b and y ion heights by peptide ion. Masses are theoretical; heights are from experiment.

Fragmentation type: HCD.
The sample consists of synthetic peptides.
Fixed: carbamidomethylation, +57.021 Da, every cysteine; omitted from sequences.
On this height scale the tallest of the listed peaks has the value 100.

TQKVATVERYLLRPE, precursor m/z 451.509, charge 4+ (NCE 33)
(148.0604,2) "y1"
(230.1135,17) "b2"
(245.1132,25) "y2"
(264.6606,2) "b5++"
(358.2085,5) "b3"
(392.2242,1) "y9+++"
(401.2143,9) "y3"
(429.2400,4) "b8++"
(457.2769,11) "b4"
(473.7771,25) "y7++"
(507.2906,2) "b9++"
(514.2984,19) "y4"
(520.3070,2) "b13+++"
(525.3069,8) "y13+++"
(528.3140,5) "b5"
(538.2984,93) "y8++"
(587.8326,100) "y9++"
(627.3824,5) "y5"
(629.3617,11) "b6"
(638.3564,85) "y10++"
(673.8750,73) "y11++"
(723.4092,46) "y12++"
(787.4567,3) "y13++"
(790.4457,6) "y6"

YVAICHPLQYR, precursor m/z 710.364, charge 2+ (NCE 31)
(175.1190,5) "y1"
(263.1390,44) "b2"
(334.1761,46) "b3"
(338.1823,6) "y2"
(338.6925,1) "y5++"
(407.2219,10) "y6++"
(447.2602,6) "b4"
(466.2408,6) "y3"
(487.2373,19) "y7++"
(543.7793,13) "y8++"
(579.2979,49) "y9++"
(607.2908,2) "b5"
(628.8320,12) "y10++"
(676.3777,100) "y5"
(744.3497,8) "b6"
(813.4366,48) "y6"
(973.4672,73) "y7"
(1082.5452,2) "b9"
(1086.5513,22) "y8"
(1157.5884,48) "y9"
(1256.6569,1) "y10"

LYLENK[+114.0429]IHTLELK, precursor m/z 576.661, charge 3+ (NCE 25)
(147.1128,2) "y1"
(260.1969,7) "y2"
(277.1547,20) "b2"
(390.2387,2) "b3"
(548.3297,2) "y8++"
(603.3712,2) "y5"
(605.3511,10) "y9++"
(669.8724,19) "y10++"
(670.3721,12) "b10++"
(726.4145,100) "y11++"
(734.8934,3) "b11++"
(740.4301,4) "y6"
(807.9461,25) "y12++"
(853.5142,2) "y7"

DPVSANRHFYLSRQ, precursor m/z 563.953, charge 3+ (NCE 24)
(147.0764,6) "y1"
(213.0870,12) "b2"
(312.1554,14) "b3"
(390.2096,4) "y3"
(399.1874,4) "b4"
(407.2163,4) "y6++"
(439.2174,14) "b8++"
(503.2936,10) "y4"
(512.7516,20) "b9++"
(553.7963,2) "y8++"
(594.2833,8) "b10++"
(610.8178,10) "y9++"
(646.3364,18) "y10++"
(666.3569,16) "y5"
(689.8524,100) "y11++"
(739.3866,30) "y12++"
(813.4254,6) "y6"
(877.4275,4) "b8"

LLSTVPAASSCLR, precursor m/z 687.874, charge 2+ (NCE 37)
(175.1190,7) "y1"
(227.1754,20) "b2"
(288.2030,1) "y2"
(314.2074,4) "b3"
(431.2160,6) "y8++"
(535.2657,2) "y4"
(622.2977,4) "y5"
(693.3348,6) "y6"
(764.3719,6) "y7"
(861.4247,100) "y8"
(960.4931,5) "y9"
(1061.5408,3) "y10"
(1148.5729,10) "y11"

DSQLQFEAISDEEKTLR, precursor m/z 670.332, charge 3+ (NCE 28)
(175.1190,5) "y1"
(203.0663,15) "b2"
(288.2030,1) "y2"
(331.1248,36) "b3"
(389.2507,5) "y3"
(444.2089,21) "b4"
(445.7325,4) "y7++"
(489.2485,19) "y8++"
(517.3456,6) "y4"
(545.7906,11) "y9++"
(572.2675,6) "b5"
(581.3091,27) "y10++"
(645.8304,35) "y11++"
(719.3646,100) "y12++"
(783.3939,74) "y13++"
(839.9360,84) "y14++"
(890.4578,9) "y7"
(903.9653,9) "y15++"
(977.4898,44) "y8"
(1090.5739,13) "y9"
(1161.6110,13) "y10"
(1290.6536,7) "y11"
(1437.7220,5) "y12"

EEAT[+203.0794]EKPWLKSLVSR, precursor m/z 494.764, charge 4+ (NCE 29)
(175.1190,5) "y1"
(259.0925,18) "b2"
(262.1510,5) "y2"
(281.1714,1) "y5++"
(330.1296,3) "b3"
(345.2189,22) "y6++"
(361.2194,18) "y3"
(401.7609,4) "y7++"
(474.3035,17) "y4"
(494.8005,4) "y8++"
(543.3269,46) "y9++"
(561.3355,100) "y5"
(607.3744,33) "y10++"
(671.8957,25) "y11++"
(689.4304,32) "y6"
(802.5145,7) "y7"
(988.5938,2) "y8"
(1085.6466,13) "y9"

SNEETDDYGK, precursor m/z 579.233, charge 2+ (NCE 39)
(147.1128,64) "y1"
(202.0822,91) "b2"
(204.1343,100) "y2"
(367.1976,98) "y3"
(482.2245,52) "y4"
(597.2515,33) "y5"
(698.2991,76) "y6"
(827.3417,27) "y7"
(956.3843,11) "y8"

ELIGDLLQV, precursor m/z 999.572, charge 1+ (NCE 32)
(243.1339,51) "b2"
(246.1448,24) "y2"
(356.2180,34) "b3"
(359.2289,8) "y3"
(413.2395,5) "b4"
(528.2664,100) "b5"
(641.3505,76) "b6"
(754.4345,19) "b7"
(757.4454,5) "y7"
(882.4931,5) "b8"

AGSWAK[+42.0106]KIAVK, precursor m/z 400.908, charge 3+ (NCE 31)
(129.0659,47) "b2"
(147.1128,100) "y1"
(216.0979,11) "b3"
(246.1812,35) "y2"
(317.2183,48) "y3"
(364.7551,15) "y6++"
(400.2737,68) "y7++"
(402.1772,5) "b4"
(430.3024,31) "y4"
(493.3133,57) "y8++"
(536.8293,36) "y9++"
(558.3973,50) "y5"
(565.3400,50) "y10++"
(728.5029,48) "y6"
(799.5400,97) "y7"
(884.4988,15) "b8"
(985.6193,10) "y8"